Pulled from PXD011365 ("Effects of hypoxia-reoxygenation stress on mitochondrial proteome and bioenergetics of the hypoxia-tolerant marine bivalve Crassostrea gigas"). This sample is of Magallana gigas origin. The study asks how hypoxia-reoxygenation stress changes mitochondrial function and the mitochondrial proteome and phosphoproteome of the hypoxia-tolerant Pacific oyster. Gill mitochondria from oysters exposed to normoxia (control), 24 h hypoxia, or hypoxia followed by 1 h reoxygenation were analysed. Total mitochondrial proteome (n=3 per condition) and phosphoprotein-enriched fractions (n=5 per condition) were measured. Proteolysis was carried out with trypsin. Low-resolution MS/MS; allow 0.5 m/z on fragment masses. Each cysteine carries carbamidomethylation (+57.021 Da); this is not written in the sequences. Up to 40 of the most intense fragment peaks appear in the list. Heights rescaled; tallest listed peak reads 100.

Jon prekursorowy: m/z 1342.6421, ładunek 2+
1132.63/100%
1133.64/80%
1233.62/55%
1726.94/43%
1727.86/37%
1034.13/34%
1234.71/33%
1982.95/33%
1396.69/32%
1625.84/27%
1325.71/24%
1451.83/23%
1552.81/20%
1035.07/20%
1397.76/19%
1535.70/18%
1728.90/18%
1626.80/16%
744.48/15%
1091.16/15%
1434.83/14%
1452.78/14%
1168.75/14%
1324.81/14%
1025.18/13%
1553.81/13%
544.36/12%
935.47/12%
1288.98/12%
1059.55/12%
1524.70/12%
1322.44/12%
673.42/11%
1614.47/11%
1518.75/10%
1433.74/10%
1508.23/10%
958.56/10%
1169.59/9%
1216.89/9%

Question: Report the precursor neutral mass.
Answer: From (m/z − 1.00728) × 2 we get 2683.270 Da.

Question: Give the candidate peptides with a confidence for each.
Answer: NIFENPGWTTQYTPYQAELAQGR (near certain)

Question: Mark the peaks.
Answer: 544.36 (y5), 673.42 (y6), 744.48 (y7), 958.56 (b8), 1025.18 (y18-H2O 2+), 1034.13 (y18 2+), 1059.55 (b9), 1091.16 (y19 2+), 1132.63 (y10), 1133.64 (y10 13C), 1233.62 (y11), 1234.71 (y11 13C), 1396.69 (y12), 1397.76 (y12 13C), 1433.74 (b12-H2O), 1451.83 (b12), 1452.78 (b12 13C), 1524.70 (y13), 1535.70 (b13-NH3), 1552.81 (b13), 1553.81 (b13 13C), 1625.84 (y14), 1626.80 (y14 13C), 1726.94 (y15), 1727.86 (y15 13C)

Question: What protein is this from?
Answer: glycine dehydrogenase (aminomethyl-transferring) (CGI_10021361, K1RG52), residues 166 to 188; it is shared, with other genes numbering 2.